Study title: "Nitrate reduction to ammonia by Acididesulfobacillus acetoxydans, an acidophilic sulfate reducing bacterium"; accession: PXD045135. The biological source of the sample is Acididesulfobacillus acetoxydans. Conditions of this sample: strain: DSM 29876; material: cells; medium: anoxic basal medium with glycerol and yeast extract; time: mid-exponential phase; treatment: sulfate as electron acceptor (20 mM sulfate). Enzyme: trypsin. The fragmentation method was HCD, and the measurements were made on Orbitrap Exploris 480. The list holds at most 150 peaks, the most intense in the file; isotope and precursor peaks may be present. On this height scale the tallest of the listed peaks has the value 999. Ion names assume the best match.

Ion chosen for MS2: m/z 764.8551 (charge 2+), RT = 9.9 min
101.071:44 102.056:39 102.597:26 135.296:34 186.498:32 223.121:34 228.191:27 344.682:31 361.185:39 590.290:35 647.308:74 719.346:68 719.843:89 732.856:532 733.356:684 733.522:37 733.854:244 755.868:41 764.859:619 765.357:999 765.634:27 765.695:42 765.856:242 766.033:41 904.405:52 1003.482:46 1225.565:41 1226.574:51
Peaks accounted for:
mz,ion
733.356,b6
1225.565,b11
732.856,precursor-CH4SO^2
101.071,imm Q
102.056,imm E
1226.574,b11 isotope
Shortlist:
1) M[+15.9949]RPFANGQGSYER	uncertain, 60%
Observed mass: 1527.696 Da